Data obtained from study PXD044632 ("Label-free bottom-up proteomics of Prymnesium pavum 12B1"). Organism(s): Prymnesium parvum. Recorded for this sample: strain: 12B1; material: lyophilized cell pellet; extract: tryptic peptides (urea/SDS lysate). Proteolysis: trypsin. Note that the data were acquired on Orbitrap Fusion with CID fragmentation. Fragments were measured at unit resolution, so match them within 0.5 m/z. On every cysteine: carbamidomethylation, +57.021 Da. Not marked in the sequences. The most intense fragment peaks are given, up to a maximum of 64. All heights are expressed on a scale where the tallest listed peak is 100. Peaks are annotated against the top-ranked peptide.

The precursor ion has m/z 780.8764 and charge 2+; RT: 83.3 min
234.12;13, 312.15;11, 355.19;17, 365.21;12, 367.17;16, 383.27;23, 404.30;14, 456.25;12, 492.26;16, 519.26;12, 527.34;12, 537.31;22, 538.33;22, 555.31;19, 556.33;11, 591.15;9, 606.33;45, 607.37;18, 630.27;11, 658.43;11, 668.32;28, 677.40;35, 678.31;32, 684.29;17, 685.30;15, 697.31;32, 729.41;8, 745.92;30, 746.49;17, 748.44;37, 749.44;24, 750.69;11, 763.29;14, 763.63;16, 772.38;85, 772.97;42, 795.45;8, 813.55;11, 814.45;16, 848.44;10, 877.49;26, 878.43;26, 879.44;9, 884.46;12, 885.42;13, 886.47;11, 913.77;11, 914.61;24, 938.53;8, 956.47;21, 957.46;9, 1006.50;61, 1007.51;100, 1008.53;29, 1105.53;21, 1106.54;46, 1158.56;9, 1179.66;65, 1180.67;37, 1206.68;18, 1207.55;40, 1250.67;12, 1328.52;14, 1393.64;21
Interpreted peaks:
* 234.12 = y2 +SK
* 404.30 = y4 +AV
* 519.26 = y5 +D
* 606.33 = y6 +S
* 677.40 = y7 +A
* 748.44 = y8 +A
* 877.49 = y9 +E
* 1006.50 = y10 +E
* 1105.53 = y11 +V
* 1206.68 = y12 +T
* 697.31 = y13^2 +W
* 355.19 = b3 +APW
* 456.25 = b4 +T
* 555.31 = b5 +V
* 684.29 = b6 +E
* 813.55 = b7 +E
* 884.46 = b8 +A
* 537.31 = b5-18
* 795.45 = b7-18
* 527.34 = a5
* 607.37 = y6+i
Sequence: APWTVEEAASDAVSK (confidence 0.99)
Theoretical neutral mass: 1559.7468 Da
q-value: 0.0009
Protein: FKBP3 basic tilted helix bundle domain-containing protein (AB1Y20_006610, A0AB34J193)
Observed mass: 1559.738 Da